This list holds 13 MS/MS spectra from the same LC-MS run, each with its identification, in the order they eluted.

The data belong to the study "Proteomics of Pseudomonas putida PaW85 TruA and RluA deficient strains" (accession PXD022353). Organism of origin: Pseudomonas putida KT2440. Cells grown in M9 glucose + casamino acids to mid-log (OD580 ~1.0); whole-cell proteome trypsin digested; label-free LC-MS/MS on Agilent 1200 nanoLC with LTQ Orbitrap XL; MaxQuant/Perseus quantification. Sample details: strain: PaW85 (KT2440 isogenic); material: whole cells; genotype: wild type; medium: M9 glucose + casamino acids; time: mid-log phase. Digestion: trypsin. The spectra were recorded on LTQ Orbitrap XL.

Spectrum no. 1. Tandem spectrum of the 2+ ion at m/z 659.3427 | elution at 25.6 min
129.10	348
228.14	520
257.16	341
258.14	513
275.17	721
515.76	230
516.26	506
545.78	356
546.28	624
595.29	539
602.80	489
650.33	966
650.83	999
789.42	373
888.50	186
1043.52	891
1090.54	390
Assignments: 275.17 = y2 +QK, 789.42 = y6, 888.50 = y7 +V, 1090.54 = y9 +SD, 545.78 = y9++, 602.80 = y10++ +N, 228.14 = b2 +LN, 1043.52 = b9, 129.10 = y1-H2O, 257.16 = y2-H2O, 258.14 = y2-NH3, 650.33 = prec-H2O++, 650.83 = prec-NH3++
Sequence: LNSDVKDRDQK [99%]
Explained intensity: 79% | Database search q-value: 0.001 | Species: Pseudomonas putida

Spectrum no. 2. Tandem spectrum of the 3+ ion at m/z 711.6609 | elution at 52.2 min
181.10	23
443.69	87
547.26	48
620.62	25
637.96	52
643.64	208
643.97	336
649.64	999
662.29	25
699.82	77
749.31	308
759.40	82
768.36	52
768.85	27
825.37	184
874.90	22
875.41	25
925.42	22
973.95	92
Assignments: 547.26 = y5, 662.29 = y6 +D, 749.31 = y7 +S, 443.69 = y8++ +H, 699.82 = y13++, 768.36 = y14++ +H, 825.37 = y15++ +N, 874.90 = y16++ +V, 925.42 = y17++ +T, 973.95 = y18++ +P, 649.64 = y18+++
Sequence: ADPTVNHVELNGHSDNSGNR [99%]
Explained intensity: 71% | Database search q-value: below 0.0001 | Species: Pseudomonas putida

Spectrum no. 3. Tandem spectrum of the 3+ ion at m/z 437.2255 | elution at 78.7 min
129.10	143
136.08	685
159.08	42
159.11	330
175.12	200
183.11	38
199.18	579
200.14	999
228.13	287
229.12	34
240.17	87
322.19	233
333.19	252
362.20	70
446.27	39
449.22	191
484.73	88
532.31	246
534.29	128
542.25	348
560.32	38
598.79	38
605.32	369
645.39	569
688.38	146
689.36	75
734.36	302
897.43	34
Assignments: 534.29 = y4, 605.32 = y5 +A, 734.36 = y6 +E, 897.43 = y7 +Y, 449.22 = y7++, 484.73 = y8++ +A, 542.25 = y9++ +D, 598.79 = y10++ +L, 129.10 = y1-H2O, 199.18 = a2, 136.08 = imm Y
Sequence: LLDAYEAAC(cam)RK [99%]
Explained intensity: 44% | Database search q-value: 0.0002 | Species: Pseudomonas putida

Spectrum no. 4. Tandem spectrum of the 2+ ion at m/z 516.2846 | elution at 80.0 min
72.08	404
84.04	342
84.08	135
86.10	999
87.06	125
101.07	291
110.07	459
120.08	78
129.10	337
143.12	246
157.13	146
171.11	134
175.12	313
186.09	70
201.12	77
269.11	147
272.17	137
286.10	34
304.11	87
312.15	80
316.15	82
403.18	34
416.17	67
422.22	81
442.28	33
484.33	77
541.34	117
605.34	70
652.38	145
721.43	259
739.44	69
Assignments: 175.12 = y1 +R, 272.17 = y2 +P, 442.28 = y4 +GI, 605.34 = y5 +Y, 171.11 = b2 +AV, 143.12 = a2, 72.08 = imm V, 84.04 = imm Q-NH3, 86.10 = imm L/I, 101.07 = imm Q
Sequence: AVQQYGIPR [99%]
Explained intensity: 52% | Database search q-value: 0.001 | Species: Pseudomonas putida

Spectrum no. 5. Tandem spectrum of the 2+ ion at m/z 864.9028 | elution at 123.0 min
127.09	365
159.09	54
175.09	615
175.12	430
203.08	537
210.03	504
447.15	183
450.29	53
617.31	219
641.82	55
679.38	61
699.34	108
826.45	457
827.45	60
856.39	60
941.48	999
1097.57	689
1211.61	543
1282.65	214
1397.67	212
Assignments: 175.12 = y1 +R, 450.29 = y3 +FK, 679.38 = y5 +TQ, 826.45 = y6 +F, 941.48 = y7 +D, 1097.57 = y9 +GV, 1211.61 = y10 +N, 1282.65 = y11 +A, 641.82 = y11++, 1397.67 = y12 +D, 699.34 = y12++, 203.08 = b2 +AM, 447.15 = b4 +ED, 175.09 = a2, 856.39 = prec-NH3++
Sequence: AMEDANGVDFTQFKR [99%]
Explained intensity: 81% | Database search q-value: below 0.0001 | Species: Pseudomonas putida

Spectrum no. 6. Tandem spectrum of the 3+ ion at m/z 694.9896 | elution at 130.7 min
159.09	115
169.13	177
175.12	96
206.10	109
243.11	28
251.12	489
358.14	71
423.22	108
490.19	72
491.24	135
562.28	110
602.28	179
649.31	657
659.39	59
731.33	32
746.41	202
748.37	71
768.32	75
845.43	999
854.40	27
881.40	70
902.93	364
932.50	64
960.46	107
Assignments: 175.12 = y1 +R, 491.24 = y4 +GC(cam)V, 562.28 = y5 +A, 649.31 = y6 +S, 748.37 = y7 +V, 845.43 = y8 +P, 423.22 = y8++, 960.46 = y9 +D, 768.32 = b6, 881.40 = b7 +L, 731.33 = y13-NH3++, 490.19 = b4-H2O, 243.11 = int NQ, 358.14 = int NQD
Sequence: QYTDPYLNQDPVSAGC(cam)VR [99%]
Explained intensity: 60% | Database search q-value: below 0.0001 | Species: Pseudomonas putida

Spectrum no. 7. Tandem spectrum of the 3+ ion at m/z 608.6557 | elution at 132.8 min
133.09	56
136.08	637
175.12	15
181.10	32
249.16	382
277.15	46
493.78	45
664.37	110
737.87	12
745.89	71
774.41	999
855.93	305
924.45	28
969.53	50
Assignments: 175.12 = y1 +R, 493.78 = y8++, 664.37 = y11++ +NNL, 745.89 = y12++ +Y, 774.41 = y13++ +G, 855.93 = y14++ +Y, 277.15 = b2 +LY, 969.53 = y8-NH3, 249.16 = a2, 136.08 = imm Y
Sequence: LYGYNNLPVRYPQAR [90%]
Explained intensity: 95% | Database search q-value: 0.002 | Species: Pseudomonas putida

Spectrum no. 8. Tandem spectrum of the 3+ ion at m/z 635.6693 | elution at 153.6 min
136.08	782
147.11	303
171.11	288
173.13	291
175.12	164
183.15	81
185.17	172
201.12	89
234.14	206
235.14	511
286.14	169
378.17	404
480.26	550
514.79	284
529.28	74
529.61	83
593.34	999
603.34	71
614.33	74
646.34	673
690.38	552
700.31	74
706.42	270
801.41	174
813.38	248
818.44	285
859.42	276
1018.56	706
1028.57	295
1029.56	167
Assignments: 147.11 = y1 +K, 234.14 = y2 +S, 603.34 = y6, 690.38 = y7 +S, 818.44 = y8 +Q, 1028.57 = y10 +PL, 514.79 = y10++, 378.17 = b3 +VYD, 801.41 = y8-NH3, 859.42 = b8-H2O, 235.14 = a2, 171.11 = int VA, 173.13 = int LS-CO, 201.12 = int LS, 286.14 = int DVA, 136.08 = imm Y
Sequence: VYDVAVETPLQSAGQLSK [90%]
Explained intensity: 53% | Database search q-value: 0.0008 | Species: Pseudomonas putida

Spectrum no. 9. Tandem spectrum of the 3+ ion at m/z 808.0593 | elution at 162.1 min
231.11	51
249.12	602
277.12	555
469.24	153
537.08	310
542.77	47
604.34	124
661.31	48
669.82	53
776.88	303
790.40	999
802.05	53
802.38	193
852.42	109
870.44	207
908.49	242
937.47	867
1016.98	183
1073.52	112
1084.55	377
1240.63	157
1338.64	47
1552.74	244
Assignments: 604.34 = y5, 790.40 = y7 +GE, 937.47 = y8 +F, 469.24 = y8++, 1084.55 = y9 +F, 542.77 = y9++, 1552.74 = y13, 776.88 = y13++, 1016.98 = y17++, 1073.52 = y18++ +I, 277.12 = b2 +EF, 870.44 = b7, 1338.64 = b11, 669.82 = b11++, 852.42 = b7-H2O, 661.31 = b11-NH3++, 249.12 = a2, 802.05 = prec-H2O+++, 802.38 = prec-NH3+++
Sequence: EFITEHLPQNEFFGESVRDK [90%]
Explained intensity: 87% | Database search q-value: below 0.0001 | Species: Pseudomonas putida

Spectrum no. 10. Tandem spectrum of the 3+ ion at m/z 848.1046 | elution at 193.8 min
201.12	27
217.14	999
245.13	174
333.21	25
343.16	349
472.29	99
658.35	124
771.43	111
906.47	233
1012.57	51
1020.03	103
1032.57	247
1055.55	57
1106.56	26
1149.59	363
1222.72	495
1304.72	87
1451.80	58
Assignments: 333.21 = y3 +SVK, 1032.57 = y9, 1304.72 = y12 +GSK, 1451.80 = y13 +F, 906.47 = y16++ +TMQ, 1020.03 = y18++ +NI, 1055.55 = y19++ +A, 1149.59 = y21++ +ST, 245.13 = b2 +MI, 658.35 = y6-NH3, 217.14 = a2, 201.12 = int IS
Sequence: MISTANITMQFGSKPLFENVSVK [90%]
Explained intensity: 69% | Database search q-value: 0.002 | Species: Pseudomonas putida
Probable co-eluting peptide: DLNMPIQIIGEPTVR (2+), giving 343.16 = b3, 472.29 = y4, 771.43 = y7, 1012.57 = y9, 1222.72 = y11

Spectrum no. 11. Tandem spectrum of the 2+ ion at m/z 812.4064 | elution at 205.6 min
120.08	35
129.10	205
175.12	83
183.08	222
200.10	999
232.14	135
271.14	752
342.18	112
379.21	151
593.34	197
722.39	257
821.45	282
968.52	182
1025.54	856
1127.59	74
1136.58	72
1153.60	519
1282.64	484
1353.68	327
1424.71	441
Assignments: 175.12 = y1 +R, 232.14 = y2 +G, 379.21 = y3 +F, 593.34 = y5 +TL, 722.39 = y6 +E, 821.45 = y7 +V, 968.52 = y8 +F, 1025.54 = y9 +G, 1153.60 = y10 +Q, 1282.64 = y11 +E, 1353.68 = y12 +A, 1424.71 = y13 +A, 200.10 = b2 +AQ, 271.14 = b3 +A, 342.18 = b4 +A, 1136.58 = y10-NH3, 183.08 = b2-NH3, 120.08 = imm F
Sequence: AQAAEQGFVETLFGR [99%]
Explained intensity: 96% | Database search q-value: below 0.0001 | Species: Pseudomonas putida

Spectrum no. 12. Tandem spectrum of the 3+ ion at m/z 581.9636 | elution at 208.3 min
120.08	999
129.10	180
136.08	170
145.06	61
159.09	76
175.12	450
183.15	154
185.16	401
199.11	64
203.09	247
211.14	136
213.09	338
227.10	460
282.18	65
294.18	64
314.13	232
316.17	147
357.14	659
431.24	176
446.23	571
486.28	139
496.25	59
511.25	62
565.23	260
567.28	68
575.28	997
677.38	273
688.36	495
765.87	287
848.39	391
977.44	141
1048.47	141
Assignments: 175.12 = y1 +R, 446.23 = y4 +AAE, 575.28 = y5 +E, 688.36 = y6 +I, 848.39 = y7 +C(cam), 977.44 = y8 +E, 1048.47 = y9 +A, 203.09 = b2 +MA, 316.17 = b3 +L, 486.28 = b5 +VA, 183.15 = int PL-CO, 211.14 = int PL, 282.18 = int APL
Sequence: MALVAPLAEC(cam)IEAAER [99%]
Explained intensity: 45% | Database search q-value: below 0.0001 | Species: Pseudomonas putida

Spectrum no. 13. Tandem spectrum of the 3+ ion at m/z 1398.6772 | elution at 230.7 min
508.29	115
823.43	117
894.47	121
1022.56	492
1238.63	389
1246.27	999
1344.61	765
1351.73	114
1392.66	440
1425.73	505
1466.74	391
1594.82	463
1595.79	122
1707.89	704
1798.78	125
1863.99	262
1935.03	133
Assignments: 508.29 = y4, 823.43 = y7 +SVE, 894.47 = y8 +A, 1022.56 = y9 +K, 1238.63 = y11 +TD, 1351.73 = y12 +I, 1466.74 = y13 +D, 1594.82 = y14 +Q, 1707.89 = y15 +I, 1863.99 = y17 +GV, 1935.03 = y18 +A, 1425.73 = y26++, 1344.61 = b13, 1798.78 = b17, 1392.66 = prec-H2O+++
Sequence: LTQDSPGASRDTDYGYAYGLQAGVIQDITDKASVELGYR [90%]
Explained intensity: 82% | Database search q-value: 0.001 | Species: Pseudomonas putida